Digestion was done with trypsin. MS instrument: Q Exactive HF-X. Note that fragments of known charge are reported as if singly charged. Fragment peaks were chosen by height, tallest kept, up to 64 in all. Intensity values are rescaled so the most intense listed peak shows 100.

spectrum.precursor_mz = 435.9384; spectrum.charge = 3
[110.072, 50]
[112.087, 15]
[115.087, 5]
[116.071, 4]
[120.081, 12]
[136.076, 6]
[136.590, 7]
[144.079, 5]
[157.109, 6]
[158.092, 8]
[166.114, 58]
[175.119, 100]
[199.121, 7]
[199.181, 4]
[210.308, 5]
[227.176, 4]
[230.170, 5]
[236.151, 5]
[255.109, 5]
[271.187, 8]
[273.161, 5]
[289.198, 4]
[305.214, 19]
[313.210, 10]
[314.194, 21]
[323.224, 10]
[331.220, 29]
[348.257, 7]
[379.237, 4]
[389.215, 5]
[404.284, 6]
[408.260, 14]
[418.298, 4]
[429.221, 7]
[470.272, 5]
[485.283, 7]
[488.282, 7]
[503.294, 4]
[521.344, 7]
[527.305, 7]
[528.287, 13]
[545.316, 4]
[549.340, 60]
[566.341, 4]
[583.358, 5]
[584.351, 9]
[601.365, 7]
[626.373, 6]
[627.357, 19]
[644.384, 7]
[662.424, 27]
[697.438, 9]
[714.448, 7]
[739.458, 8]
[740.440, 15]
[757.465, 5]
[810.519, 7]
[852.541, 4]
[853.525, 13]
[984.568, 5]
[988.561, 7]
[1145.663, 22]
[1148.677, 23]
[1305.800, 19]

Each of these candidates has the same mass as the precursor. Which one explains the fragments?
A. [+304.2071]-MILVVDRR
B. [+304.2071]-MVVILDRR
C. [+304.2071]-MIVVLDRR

(A)

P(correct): 99%
Matched peaks: 175.12 y1+ +R; 331.22 y2+ +R; 166.11 y2++; 545.32 y4+ +VD; 273.16 y4++; 644.38 y5+ +V; 757.47 y6+ +L; 379.24 y6++; 549.34 b2+ +[+304.2071]-MI; 662.42 b3+ +L; 157.11 y1-H2O+; 158.09 y1-NH3+; 313.21 y2-H2O+; 314.19 y2-NH3+; 429.22 y3-NH3+; 527.31 y4-H2O+; 528.29 y4-NH3+; 626.37 y5-H2O+; 627.36 y5-NH3+; 739.46 y6-H2O+; 740.44 y6-NH3+; 852.54 y7-H2O+; 853.53 y7-NH3+; 408.26 a1+; 521.34 a2+; 1305.80 precursor+; 199.18 internal IL-CO; 227.18 internal IL; 470.27 internal VVDR; 112.09 immonium R-NH3; 305.21 intact tag